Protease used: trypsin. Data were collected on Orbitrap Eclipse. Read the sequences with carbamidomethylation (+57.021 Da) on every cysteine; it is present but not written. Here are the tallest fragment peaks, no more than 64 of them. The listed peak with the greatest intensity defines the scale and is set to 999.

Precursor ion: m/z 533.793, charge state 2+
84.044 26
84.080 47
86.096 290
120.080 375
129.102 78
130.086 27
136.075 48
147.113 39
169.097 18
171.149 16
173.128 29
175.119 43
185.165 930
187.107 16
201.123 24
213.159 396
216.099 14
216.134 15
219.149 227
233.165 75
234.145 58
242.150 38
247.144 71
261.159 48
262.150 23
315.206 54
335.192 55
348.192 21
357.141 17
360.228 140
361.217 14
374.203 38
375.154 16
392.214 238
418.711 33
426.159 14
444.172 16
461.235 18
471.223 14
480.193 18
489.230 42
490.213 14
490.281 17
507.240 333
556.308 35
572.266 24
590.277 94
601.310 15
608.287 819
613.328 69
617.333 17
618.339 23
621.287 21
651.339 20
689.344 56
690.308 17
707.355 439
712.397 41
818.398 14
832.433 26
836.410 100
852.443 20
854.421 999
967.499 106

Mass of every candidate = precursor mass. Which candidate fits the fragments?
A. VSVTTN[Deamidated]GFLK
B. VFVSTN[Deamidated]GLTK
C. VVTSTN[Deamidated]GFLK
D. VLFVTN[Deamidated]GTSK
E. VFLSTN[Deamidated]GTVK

Result: D, VLFVTN[Deamidated]GTSK.

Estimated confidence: secure, 99%
Ions assigned: y1 = 147.113, y2 = 234.145, y3 = 335.192, y4 = 392.214, y5 = 507.240, y6 = 608.287, y7 = 707.355, y8 = 854.421, y9 = 967.499, b2 = 213.159, b3 = 360.228, y1-H2O = 129.102, y1-NH3 = 130.086, y2-H2O = 216.134, y4-H2O = 374.203, y5-H2O = 489.230, y5-NH3 = 490.213, y6-H2O = 590.277, y7-H2O = 689.344, y8-H2O = 836.410, y8-H2O^2 = 418.711, a2 = 185.165, VT-CO internal = 173.128, VT internal = 201.123, FV-CO internal = 219.149, LF-CO internal = 233.165, FV internal = 247.144, LF internal = 261.159, FVT internal = 348.192, TN[Deamidated]GT internal = 375.154, immonium K-NH3 = 84.080, immonium L/I = 86.096, immonium F = 120.080